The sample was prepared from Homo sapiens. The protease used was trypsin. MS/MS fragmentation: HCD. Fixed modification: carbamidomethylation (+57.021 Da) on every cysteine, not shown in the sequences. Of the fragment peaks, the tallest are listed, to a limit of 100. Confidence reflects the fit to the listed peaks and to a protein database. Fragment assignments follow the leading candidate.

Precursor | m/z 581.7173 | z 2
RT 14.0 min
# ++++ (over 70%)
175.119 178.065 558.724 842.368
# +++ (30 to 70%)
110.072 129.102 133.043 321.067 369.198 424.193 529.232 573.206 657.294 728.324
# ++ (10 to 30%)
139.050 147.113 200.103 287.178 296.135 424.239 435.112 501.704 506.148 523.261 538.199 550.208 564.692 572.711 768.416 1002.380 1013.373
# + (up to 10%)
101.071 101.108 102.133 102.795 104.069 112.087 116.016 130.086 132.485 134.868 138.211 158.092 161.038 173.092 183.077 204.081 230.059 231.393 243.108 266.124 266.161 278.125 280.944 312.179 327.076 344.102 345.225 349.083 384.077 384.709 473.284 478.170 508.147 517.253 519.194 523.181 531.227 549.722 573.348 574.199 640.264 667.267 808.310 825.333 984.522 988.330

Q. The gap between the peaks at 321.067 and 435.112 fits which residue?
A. The separation is 114.045, consistent with asparagine (N) at residue mass 114.043.

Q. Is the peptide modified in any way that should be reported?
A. No, none to report.

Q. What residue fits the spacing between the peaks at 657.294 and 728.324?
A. The separation is 71.030, consistent with alanine (A) at residue mass 71.037.

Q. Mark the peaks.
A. 175.119: y(1) +R, 312.179: y(2) +H, 369.198: y(3) +G, 529.232: y(4) +C, 657.294: y(5) +Q, 728.324: y(6) +A, 842.368: y(7) +N, 1002.380: y(8) +C, 501.704: y(8)++, 321.067: b(2) +CC, 435.112: b(3) +N, 506.148: b(4) +A, 988.330: b(8), 158.092: y(1)-NH3, 640.264: y(5)-NH3, 825.333: y(7)-NH3, 133.043: a(1), 572.711: p-H2O++, 573.206: p-NH3++, 200.103: AQ internal, 101.071: Q immonium, 110.072: H immonium, 112.087: R-NH3 immonium

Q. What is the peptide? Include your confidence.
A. CCNAQCGHR
Reliability: probable

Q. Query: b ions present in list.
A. b2, b3, b4 and b8.

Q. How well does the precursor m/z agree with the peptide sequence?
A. Referenced to the computed m/z of 581.7186, the error is -2.2 ppm.

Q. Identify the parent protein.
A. DNA-directed RNA polymerase III subunit RPC10 (POLR3K, Q9Y2Y1), residues 97 to 105.

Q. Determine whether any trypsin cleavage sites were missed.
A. No, none.